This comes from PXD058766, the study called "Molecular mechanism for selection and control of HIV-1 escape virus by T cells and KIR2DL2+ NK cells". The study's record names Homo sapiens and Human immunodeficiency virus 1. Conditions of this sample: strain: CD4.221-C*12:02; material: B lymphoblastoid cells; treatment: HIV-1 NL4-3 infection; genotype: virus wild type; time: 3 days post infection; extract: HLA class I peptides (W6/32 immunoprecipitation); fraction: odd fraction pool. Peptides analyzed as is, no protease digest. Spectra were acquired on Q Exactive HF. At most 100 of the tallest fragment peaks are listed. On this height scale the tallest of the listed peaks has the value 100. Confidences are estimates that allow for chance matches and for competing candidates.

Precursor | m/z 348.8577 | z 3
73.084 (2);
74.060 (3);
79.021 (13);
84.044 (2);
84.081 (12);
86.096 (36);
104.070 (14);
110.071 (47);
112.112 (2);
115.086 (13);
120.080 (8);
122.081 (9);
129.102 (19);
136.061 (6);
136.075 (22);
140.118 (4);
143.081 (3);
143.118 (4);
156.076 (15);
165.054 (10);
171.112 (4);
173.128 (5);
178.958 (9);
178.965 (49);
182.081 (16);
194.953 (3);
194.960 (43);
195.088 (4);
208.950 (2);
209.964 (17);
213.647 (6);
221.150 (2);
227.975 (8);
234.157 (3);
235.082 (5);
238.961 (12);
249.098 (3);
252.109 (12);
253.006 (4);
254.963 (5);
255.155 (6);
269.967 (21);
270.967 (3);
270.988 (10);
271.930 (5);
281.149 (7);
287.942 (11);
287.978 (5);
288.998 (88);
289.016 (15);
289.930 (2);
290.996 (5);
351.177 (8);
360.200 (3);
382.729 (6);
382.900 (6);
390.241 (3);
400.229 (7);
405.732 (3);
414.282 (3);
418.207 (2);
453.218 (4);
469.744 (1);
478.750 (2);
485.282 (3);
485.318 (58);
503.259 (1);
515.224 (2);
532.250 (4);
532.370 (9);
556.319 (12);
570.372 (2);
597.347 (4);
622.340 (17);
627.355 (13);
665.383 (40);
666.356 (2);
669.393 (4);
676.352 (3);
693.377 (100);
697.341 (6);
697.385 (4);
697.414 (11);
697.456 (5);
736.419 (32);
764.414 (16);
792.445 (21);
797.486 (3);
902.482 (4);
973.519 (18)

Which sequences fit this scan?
{"AARTLNHVY": "99%"}

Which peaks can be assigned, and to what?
{"182.081": "y1+", "281.149": "y2+", "418.207": "y3+", "532.250": "y4+", "902.482": "y7+", "973.519": "y8+", "143.081": "b2+", "400.229": "b4+", "627.355": "b6+", "764.414": "b7+", "515.224": "y4-NH3+", "478.750": "y8-NH3++", "115.086": "a2+", "736.419": "a7+", "74.060": "immonium T", "86.096": "immonium L/I", "110.071": "immonium H", "136.075": "immonium Y"}

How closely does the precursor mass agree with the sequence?
Taking 348.8577 as the calculated m/z, the error equals 0.0 ppm.

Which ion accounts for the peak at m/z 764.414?
m/z 764.414: b7+, the first 7 residues (AARTLNH), charge 1+.

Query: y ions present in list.
y1, y2, y3, y4, y7 and y8.